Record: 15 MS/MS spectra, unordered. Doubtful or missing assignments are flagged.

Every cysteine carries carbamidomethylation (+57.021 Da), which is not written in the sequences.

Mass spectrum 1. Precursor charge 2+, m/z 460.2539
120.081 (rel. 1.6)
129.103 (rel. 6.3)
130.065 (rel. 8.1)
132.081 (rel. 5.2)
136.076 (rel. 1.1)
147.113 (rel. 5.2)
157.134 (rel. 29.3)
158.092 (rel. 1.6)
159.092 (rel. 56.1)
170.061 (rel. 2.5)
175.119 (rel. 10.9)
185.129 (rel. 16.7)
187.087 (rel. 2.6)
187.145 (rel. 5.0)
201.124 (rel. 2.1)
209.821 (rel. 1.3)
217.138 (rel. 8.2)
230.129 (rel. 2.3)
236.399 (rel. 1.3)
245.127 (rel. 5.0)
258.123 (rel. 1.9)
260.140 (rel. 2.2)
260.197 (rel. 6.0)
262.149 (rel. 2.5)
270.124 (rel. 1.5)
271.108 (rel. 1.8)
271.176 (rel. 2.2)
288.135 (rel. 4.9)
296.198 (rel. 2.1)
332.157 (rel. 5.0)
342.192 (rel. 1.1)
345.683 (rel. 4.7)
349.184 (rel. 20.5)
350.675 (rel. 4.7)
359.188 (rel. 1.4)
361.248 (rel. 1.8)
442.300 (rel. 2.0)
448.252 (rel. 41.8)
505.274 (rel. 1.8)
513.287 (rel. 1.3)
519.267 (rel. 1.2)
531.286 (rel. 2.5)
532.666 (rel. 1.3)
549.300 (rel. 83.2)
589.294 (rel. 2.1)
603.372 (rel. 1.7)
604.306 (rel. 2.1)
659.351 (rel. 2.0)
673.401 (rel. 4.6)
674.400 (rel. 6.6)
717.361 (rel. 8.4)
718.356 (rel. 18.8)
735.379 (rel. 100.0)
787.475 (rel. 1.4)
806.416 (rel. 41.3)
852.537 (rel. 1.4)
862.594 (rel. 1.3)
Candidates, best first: {"LAWTVSSR": 0.99}
Peak annotations:
157.134  a2
158.092  y1-NH3
159.092  immonium W
175.119  y1
185.129  b2
201.124  internal TV
230.129  internal AW-CO
245.127  y2-NH3
258.123  internal AW
260.140  internal WT-CO
262.149  y2
270.124  internal WT-H2O
288.135  internal WT
332.157  y3-NH3
349.184  y3
359.188  y6-H2O²⁺
448.252  y4
531.286  y5-H2O
549.300  y5
718.356  y6-NH3
735.379  y6
806.416  y7

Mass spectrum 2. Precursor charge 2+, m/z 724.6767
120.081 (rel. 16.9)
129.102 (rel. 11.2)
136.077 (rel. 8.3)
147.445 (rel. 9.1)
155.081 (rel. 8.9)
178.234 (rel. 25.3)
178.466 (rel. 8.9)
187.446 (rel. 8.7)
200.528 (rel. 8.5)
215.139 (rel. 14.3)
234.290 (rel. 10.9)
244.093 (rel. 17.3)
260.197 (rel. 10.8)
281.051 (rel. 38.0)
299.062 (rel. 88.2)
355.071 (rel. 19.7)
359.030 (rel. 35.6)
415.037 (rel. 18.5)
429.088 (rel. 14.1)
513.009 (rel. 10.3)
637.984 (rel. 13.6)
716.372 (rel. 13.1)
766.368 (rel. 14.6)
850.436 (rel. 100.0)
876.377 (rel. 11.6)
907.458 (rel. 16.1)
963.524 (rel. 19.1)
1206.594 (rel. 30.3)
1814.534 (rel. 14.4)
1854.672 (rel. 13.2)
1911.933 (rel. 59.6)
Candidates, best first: not identified

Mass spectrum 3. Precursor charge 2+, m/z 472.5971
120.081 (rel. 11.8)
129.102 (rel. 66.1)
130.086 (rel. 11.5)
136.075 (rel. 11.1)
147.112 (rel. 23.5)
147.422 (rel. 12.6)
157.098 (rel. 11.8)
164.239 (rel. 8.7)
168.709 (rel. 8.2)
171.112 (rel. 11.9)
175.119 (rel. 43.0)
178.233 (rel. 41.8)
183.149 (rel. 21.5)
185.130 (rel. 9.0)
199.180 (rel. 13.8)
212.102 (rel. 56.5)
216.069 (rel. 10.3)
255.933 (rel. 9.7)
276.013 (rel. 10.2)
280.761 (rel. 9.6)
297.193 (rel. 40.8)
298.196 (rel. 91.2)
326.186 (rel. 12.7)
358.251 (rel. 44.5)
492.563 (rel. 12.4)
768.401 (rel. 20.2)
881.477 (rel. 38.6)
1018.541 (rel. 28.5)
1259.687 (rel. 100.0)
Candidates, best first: no peptide assigned

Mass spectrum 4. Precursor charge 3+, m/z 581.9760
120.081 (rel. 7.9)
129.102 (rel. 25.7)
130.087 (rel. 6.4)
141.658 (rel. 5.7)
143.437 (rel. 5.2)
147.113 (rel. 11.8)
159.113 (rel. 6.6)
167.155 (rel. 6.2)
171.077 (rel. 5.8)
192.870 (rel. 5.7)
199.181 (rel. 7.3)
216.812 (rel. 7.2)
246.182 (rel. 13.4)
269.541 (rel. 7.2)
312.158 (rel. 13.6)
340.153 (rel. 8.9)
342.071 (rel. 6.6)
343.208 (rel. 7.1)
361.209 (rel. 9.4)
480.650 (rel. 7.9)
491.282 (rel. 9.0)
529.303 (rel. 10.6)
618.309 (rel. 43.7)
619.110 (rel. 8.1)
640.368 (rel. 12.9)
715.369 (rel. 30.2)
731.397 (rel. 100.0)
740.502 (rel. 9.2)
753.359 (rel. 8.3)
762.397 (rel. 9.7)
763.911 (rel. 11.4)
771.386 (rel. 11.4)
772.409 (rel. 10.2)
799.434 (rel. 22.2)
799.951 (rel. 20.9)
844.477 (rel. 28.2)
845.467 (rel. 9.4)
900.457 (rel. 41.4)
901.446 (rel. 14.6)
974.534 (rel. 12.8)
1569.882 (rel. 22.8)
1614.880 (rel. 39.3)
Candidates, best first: {"LSKPDVMEIIQEDVK": 0.98}
Peak annotations:
129.102  y1-H2O
130.087  y1-NH3
147.113  y1
246.182  y2
312.158  internal PDV
361.209  y3
618.309  y5
640.368  b6
731.397  y6
772.409  y13²⁺
844.477  y7
900.457  b8

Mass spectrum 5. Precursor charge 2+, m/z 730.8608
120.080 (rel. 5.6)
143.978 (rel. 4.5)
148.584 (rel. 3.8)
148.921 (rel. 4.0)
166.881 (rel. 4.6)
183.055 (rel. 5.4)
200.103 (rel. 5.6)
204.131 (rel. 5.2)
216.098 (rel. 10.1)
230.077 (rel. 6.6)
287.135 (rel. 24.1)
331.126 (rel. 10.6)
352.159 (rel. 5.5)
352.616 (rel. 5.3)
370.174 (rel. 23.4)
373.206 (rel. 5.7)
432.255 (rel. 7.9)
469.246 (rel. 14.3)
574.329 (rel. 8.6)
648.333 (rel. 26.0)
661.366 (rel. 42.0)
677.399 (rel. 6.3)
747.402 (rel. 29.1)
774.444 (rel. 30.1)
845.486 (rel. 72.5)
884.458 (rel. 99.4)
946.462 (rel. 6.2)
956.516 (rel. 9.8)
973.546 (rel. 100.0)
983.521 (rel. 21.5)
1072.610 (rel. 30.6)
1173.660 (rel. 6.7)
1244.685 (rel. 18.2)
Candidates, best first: none found

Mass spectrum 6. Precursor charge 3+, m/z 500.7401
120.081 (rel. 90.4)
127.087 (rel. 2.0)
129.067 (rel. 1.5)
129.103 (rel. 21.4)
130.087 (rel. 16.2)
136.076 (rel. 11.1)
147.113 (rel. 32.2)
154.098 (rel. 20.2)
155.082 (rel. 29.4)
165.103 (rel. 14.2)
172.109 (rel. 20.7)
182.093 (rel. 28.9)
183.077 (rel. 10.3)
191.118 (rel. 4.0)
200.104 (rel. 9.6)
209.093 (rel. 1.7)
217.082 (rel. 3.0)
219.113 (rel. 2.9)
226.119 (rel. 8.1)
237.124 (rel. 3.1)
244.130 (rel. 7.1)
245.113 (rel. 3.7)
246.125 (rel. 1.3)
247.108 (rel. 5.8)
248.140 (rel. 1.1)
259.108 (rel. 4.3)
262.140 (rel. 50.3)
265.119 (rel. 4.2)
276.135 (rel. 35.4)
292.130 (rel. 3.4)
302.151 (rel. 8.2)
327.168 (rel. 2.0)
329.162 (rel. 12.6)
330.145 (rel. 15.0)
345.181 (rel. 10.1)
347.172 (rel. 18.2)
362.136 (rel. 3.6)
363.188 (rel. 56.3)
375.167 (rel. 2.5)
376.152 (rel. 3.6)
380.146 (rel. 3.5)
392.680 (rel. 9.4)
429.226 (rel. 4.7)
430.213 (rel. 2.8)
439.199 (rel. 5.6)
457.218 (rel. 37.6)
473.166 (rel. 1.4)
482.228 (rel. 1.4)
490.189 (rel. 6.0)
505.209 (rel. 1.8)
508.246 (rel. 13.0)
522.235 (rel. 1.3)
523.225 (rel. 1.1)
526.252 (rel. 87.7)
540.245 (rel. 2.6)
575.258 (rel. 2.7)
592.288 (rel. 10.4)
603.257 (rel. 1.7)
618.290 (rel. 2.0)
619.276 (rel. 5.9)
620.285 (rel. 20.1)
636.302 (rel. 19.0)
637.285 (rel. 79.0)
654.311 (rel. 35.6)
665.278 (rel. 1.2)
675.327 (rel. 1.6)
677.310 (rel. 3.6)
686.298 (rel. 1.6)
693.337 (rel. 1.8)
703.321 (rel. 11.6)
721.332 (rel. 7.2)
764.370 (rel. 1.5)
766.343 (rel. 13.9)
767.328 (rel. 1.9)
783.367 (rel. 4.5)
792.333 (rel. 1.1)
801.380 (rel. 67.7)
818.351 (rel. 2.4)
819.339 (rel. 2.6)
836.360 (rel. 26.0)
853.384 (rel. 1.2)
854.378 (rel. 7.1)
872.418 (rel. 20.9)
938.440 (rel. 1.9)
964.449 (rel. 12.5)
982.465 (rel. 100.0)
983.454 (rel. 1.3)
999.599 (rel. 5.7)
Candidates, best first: unknown

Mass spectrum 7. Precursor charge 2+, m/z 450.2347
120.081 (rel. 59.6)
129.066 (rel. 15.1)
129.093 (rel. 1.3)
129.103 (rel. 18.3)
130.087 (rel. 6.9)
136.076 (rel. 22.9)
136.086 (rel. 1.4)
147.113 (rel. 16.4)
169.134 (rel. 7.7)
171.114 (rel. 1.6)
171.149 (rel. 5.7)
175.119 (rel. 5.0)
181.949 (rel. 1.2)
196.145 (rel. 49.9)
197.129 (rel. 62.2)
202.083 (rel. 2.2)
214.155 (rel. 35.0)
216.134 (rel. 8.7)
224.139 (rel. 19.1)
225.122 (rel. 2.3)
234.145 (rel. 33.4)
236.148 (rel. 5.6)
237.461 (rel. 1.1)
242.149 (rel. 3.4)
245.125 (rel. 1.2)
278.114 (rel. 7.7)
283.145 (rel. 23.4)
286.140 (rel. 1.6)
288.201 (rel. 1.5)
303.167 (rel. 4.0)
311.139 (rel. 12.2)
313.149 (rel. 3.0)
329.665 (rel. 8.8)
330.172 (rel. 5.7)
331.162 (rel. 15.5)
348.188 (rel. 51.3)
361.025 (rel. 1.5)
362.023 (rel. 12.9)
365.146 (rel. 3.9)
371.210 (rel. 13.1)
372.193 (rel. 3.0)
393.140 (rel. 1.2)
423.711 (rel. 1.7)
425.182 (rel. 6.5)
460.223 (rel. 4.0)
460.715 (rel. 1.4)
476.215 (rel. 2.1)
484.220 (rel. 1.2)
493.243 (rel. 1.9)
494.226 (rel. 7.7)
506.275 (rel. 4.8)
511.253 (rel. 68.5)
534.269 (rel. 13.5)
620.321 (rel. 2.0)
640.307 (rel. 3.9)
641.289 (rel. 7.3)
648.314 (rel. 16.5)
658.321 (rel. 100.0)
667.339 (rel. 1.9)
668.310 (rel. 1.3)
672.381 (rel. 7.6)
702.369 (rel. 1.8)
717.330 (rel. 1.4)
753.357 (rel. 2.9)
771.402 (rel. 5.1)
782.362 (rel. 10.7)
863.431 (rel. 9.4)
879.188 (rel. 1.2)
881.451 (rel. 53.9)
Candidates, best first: {"QIFYNSK": 0.98}
Peak annotations:
120.081  immonium F
129.103  y1-H2O
130.087  y1-NH3
136.076  immonium Y
147.113  y1
202.083  internal NS
214.155  a2
216.134  y2-H2O
224.139  b2-H2O
225.122  b2-NH3
234.145  y2
242.149  b2
278.114  internal YN
283.145  internal FY-CO
311.139  internal FY
329.665  y5²⁺
331.162  y3-NH3
348.188  y3
365.146  internal YNS
371.210  b3-H2O
372.193  b3-NH3
425.182  internal FYN
493.243  y4-H2O
494.226  y4-NH3
511.253  y4
534.269  b4-H2O
640.307  y5-H2O
641.289  y5-NH3
648.314  b5-H2O
658.321  y5
753.357  b6
771.402  y6

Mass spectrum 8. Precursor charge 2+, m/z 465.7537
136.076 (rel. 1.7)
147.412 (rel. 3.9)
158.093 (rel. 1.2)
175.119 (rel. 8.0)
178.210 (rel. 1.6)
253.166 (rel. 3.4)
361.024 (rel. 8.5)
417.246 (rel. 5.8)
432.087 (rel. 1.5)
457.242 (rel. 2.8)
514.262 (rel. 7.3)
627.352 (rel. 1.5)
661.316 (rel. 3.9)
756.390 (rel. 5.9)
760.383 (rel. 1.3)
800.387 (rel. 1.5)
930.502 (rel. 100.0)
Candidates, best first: {"LREDLER": 0.80, "none of these": 0.20}
Peak annotations:
158.093  y1-NH3
175.119  y1
253.166  b2-NH3
417.246  y3
457.242  precursor-NH3²⁺
514.262  b4
627.352  b5
661.316  y5
756.390  b6
800.387  y6-NH3
930.502  precursor

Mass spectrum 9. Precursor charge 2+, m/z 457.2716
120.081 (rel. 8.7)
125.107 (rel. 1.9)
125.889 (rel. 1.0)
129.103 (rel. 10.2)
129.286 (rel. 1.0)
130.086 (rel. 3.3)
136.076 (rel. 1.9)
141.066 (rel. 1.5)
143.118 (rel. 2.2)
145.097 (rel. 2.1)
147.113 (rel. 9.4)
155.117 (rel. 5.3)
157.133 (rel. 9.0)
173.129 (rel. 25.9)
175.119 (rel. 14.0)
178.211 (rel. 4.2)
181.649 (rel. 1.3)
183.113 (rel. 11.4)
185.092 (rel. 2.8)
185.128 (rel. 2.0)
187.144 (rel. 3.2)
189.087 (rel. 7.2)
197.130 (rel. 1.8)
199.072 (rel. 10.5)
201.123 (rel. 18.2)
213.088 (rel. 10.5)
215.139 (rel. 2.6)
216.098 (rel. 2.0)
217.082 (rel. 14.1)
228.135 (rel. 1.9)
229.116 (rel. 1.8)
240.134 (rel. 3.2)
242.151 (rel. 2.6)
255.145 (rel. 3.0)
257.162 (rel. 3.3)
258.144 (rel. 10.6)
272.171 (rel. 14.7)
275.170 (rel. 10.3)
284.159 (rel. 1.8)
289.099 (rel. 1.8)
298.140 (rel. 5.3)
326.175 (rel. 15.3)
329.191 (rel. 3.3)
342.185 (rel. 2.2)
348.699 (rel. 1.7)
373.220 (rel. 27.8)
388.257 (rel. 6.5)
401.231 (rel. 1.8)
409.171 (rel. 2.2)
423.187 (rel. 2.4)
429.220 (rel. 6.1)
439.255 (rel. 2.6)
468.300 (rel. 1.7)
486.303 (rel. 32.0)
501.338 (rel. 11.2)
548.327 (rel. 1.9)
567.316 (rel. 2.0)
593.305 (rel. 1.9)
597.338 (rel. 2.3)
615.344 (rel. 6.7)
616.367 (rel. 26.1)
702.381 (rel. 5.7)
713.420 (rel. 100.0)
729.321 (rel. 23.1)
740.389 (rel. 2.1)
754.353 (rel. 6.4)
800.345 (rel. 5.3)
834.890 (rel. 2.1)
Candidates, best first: {"LSPDLIQK": 0.98}
Peak annotations:
129.103  y1-H2O
130.086  y1-NH3
147.113  y1
173.129  a2
183.113  b2-H2O
185.092  internal SP
201.123  b2
213.088  internal PD
229.116  internal DL
242.151  internal IQ
257.162  y2-H2O
258.144  y2-NH3
275.170  y2
348.699  y6-NH3²⁺
388.257  y3
439.255  internal PDLI
501.338  y4
567.316  internal PDLIQ
616.367  y5
713.420  y6

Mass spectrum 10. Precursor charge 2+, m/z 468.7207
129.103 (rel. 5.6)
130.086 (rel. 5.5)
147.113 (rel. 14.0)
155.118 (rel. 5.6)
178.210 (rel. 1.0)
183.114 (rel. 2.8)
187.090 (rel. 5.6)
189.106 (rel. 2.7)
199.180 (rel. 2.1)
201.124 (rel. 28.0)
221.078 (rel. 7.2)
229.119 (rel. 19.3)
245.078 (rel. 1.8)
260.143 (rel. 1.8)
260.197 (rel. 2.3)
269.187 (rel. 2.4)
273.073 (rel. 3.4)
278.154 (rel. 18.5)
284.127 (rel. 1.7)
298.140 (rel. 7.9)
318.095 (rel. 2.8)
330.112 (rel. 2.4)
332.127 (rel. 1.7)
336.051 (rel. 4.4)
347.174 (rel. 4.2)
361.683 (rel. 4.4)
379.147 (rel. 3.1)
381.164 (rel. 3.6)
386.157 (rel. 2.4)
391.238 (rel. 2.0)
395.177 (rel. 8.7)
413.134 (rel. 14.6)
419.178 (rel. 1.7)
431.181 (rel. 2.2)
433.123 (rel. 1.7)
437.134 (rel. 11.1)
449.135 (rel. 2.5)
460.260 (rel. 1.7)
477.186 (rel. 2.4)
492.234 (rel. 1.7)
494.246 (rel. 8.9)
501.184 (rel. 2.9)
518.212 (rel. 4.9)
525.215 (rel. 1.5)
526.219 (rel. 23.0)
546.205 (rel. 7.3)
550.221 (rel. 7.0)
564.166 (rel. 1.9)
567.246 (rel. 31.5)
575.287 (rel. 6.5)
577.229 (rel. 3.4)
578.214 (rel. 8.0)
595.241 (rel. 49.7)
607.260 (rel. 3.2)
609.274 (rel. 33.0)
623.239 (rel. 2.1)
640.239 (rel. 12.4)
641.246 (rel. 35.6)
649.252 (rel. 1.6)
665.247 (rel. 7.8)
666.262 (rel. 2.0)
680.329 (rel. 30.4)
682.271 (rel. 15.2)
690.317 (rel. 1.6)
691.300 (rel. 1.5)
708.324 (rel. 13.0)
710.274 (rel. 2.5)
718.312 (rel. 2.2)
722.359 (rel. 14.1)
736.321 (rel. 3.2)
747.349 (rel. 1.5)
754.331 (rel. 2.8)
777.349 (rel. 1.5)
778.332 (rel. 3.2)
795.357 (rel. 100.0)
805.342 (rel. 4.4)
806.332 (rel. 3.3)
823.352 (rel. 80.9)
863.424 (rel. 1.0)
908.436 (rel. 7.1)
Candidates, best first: no reliable match

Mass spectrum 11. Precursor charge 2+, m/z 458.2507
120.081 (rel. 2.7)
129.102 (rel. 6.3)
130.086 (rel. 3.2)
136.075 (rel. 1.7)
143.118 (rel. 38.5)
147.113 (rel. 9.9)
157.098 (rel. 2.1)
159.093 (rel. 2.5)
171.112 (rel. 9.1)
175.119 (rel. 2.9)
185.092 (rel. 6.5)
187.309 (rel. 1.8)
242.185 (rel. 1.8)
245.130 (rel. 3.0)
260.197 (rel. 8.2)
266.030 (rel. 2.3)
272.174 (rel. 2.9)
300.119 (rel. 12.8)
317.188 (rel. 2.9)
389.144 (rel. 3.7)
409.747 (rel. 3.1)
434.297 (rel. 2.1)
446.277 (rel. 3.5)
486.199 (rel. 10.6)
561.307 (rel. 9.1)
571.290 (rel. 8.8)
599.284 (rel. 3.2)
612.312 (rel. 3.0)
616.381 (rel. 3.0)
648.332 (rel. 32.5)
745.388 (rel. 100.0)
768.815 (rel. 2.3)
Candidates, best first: {"GLPSDWLK": 0.98}
Peak annotations:
129.102  y1-H2O
130.086  y1-NH3
143.118  a2
147.113  y1
157.098  internal PS-CO
159.093  immonium W
171.112  b2
185.092  internal PS
242.185  y2-H2O
260.197  y2
300.119  internal PSD
389.144  internal SDW
446.277  y3
486.199  internal PSDW
561.307  y4
599.284  internal PSDWL
648.332  y5
745.388  y6

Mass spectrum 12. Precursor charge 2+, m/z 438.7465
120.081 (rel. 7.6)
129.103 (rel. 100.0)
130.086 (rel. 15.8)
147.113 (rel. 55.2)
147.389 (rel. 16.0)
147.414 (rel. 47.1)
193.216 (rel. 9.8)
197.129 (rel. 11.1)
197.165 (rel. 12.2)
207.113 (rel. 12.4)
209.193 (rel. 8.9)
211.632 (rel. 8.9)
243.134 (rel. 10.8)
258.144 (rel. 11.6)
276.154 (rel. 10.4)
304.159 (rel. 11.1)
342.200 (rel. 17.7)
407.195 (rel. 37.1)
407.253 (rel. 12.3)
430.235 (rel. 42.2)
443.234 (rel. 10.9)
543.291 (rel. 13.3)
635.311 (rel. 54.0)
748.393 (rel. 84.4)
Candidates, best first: {"KLEVMEK": 0.90}
Peak annotations:
129.103  y1-H2O
130.086  y1-NH3
147.113  y1
243.134  internal LE
258.144  y2-H2O
276.154  y2
342.200  internal LEV
407.195  y3
430.235  precursor-NH3²⁺
635.311  y5
748.393  y6

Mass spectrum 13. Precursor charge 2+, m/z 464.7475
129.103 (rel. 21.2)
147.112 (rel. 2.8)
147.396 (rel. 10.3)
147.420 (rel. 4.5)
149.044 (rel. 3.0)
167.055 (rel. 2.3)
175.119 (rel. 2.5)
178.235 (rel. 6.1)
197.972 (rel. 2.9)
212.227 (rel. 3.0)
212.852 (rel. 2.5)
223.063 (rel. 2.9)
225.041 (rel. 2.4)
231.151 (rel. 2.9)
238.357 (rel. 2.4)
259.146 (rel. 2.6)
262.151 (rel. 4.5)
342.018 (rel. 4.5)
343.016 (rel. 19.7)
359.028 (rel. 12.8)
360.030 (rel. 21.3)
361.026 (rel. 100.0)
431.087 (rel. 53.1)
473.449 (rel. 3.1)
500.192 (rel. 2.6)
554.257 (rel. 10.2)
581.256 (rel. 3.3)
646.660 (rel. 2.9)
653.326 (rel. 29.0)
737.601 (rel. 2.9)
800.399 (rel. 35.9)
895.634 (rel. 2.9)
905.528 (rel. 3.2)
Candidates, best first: {"KFVYESR": 0.95}
Peak annotations:
175.119  y1
259.146  b2-NH3
262.151  y2
554.257  y4
653.326  y5
800.399  y6

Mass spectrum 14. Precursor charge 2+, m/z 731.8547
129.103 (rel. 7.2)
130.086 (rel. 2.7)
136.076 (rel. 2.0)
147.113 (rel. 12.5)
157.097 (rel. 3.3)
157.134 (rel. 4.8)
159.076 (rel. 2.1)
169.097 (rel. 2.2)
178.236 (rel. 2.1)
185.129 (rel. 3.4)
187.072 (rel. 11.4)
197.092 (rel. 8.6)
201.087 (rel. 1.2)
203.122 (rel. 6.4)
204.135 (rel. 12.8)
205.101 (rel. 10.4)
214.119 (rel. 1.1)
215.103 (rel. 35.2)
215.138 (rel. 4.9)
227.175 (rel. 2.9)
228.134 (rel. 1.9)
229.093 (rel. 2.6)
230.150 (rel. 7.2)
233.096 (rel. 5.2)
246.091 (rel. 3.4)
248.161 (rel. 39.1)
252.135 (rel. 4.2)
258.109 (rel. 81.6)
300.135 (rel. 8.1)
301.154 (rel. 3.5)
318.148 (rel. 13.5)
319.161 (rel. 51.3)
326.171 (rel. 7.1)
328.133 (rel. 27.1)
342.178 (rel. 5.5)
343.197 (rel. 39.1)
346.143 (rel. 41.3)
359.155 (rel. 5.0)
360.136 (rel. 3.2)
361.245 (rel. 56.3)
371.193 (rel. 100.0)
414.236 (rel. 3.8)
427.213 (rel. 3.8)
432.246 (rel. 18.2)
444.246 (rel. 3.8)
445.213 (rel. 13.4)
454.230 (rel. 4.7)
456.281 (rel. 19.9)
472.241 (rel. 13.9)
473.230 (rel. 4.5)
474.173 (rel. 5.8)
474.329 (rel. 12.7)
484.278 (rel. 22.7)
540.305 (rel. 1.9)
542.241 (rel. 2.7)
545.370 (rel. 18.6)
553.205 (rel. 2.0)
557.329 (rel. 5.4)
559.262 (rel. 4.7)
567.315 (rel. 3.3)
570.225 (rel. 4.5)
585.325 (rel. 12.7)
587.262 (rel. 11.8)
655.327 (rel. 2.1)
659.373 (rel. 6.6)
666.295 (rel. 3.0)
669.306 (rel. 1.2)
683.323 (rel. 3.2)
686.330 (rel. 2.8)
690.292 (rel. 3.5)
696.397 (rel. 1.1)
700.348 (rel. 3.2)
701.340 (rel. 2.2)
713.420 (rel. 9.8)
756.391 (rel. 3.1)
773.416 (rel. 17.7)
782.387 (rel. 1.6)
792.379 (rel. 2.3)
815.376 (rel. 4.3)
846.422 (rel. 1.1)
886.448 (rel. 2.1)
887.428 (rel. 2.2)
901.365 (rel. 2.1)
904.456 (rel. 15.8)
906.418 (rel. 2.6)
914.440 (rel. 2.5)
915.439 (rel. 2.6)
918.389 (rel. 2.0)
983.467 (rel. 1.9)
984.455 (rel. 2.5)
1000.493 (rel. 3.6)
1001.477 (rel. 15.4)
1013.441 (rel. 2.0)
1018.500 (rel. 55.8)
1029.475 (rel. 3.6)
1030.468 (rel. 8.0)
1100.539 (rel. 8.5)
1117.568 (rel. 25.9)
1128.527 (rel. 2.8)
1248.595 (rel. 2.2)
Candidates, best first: unidentified

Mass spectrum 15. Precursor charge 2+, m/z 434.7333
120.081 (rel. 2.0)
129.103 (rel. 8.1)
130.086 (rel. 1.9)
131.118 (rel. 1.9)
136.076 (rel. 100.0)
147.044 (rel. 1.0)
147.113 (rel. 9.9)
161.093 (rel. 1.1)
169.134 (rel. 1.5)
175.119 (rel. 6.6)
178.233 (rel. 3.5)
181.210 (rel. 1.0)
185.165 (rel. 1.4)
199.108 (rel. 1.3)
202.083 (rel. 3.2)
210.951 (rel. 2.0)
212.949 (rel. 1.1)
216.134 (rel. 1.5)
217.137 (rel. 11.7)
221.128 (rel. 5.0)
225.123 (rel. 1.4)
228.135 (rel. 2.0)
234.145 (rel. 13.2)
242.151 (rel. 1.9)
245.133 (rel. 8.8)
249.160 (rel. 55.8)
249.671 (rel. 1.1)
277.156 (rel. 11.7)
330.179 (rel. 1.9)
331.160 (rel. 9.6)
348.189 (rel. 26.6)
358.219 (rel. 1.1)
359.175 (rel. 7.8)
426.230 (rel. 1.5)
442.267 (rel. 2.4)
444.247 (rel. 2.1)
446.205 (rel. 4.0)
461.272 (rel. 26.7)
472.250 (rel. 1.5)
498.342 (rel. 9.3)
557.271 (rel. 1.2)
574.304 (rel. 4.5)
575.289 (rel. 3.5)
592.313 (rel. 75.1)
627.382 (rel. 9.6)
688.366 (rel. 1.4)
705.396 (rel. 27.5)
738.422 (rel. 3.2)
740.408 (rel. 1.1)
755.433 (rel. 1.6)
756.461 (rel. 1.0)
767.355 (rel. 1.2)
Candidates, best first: {"YLMLNSK": 0.98}
Peak annotations:
129.103  y1-H2O
130.086  y1-NH3
136.076  immonium Y
147.113  y1
202.083  internal NS
216.134  y2-H2O
217.137  internal LM-CO
228.135  internal LN
234.145  y2
245.133  internal LM
249.160  a2
277.156  b2
330.179  y3-H2O
331.160  y3-NH3
348.189  y3
358.219  internal LML
359.175  internal MLN
444.247  y4-NH3
446.205  internal MLNS
461.272  y4
574.304  y5-H2O
575.289  y5-NH3
592.313  y5
688.366  y6-NH3
705.396  y6

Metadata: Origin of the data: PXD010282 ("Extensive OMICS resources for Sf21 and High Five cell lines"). Species listed for the study: Spodoptera frugiperda and Trichoplusia ni. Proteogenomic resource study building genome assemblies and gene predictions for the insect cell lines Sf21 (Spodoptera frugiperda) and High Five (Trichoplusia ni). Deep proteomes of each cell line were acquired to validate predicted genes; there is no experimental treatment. Proteins were cut into peptides with trypsin. Where isotope peaks gave a fragment's charge, it was converted to its singly charged m/z.